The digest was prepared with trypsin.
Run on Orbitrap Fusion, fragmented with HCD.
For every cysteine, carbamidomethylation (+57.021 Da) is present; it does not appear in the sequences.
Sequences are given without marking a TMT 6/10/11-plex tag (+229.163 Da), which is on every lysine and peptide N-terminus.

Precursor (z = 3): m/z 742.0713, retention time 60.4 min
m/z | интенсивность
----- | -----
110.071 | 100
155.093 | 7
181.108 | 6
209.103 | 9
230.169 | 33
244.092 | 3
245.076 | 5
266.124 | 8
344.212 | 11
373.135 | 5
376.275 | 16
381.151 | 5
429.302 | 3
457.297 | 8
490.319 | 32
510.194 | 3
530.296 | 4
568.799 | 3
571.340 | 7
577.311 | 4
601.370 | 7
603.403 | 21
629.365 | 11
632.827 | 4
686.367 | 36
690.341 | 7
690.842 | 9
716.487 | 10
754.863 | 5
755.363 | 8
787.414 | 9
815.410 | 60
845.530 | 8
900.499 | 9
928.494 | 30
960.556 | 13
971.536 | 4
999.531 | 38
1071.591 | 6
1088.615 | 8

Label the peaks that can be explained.
y1 +K	376.28
y2 +N	490.32
y3 +I	603.40
y4 +L	716.49
y5 +E	845.53
y6 +D	960.56
y7 +Q	1088.62
b1 +N	344.21
b2 +L	457.30
b3 +N	571.34
b4 +D	686.37
b5 +E	815.41
b6 +I	928.49
b7 +A	999.53
b8²⁺ +H	568.80
b9²⁺ +Q	632.83
b10²⁺ +D	690.34
b11²⁺ +E	754.86
y7-NH3	1071.59
a2	429.30
a5	787.41
a6	900.50
a7	971.54
AH-CO internal	181.11
AH internal	209.10
QD internal	244.09
DE internal	245.08
HQ internal	266.12
QDE internal	373.14
HQD internal	381.15
HQDE internal	510.19
imm H	110.07
tag ion	230.17
b10²⁺ isotope	690.84
b11²⁺ isotope	755.36

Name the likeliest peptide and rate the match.
1. NLNDEIAHQDELINK, probability 0.99